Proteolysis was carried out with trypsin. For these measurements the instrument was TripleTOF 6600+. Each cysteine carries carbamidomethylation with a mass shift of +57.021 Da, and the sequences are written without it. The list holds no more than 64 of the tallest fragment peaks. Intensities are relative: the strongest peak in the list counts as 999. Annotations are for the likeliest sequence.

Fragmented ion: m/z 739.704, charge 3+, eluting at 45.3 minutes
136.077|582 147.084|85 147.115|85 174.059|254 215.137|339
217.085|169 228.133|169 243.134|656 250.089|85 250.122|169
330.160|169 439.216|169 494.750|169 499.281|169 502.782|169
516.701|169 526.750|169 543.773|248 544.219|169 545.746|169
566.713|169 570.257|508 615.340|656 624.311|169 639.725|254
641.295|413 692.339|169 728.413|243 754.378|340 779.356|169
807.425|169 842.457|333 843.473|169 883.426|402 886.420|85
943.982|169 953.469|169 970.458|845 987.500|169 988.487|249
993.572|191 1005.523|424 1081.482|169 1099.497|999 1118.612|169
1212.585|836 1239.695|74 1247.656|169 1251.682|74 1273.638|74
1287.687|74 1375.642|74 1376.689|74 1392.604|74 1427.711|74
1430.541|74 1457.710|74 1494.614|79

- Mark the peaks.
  [(136.077, "imm(Y)"), (147.115, "y1"), (215.137, "a2"), (228.133, "internal IN"), (243.134, "b2"), (439.216, "y3"), (570.257, "y4"), (615.340, "b6"), (641.295, "y5"), (728.413, "b7"), (754.378, "y6"), (842.457, "b8"), (883.426, "y7"), (970.458, "y8"), (987.500, "b9-H2O"), (988.487, "b9-NH3"), (1005.523, "b9"), (1081.482, "y9-H2O"), (1099.497, "y9"), (1118.612, "b10"), (1212.585, "y10"), (1247.656, "b11"), (1375.642, "y11")]

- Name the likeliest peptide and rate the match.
  IETSALINYLESEIAMYEK
Confidence: 99%
Close rivals: none found

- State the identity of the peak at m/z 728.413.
  You are looking at b7 at m/z 728.413, which corresponds to the first 7 residues (IETSALI), charge 1+.

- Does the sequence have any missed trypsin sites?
  Zero missed sites.

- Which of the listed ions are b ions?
  b2, b6, b7, b8, b9, b10 and b11.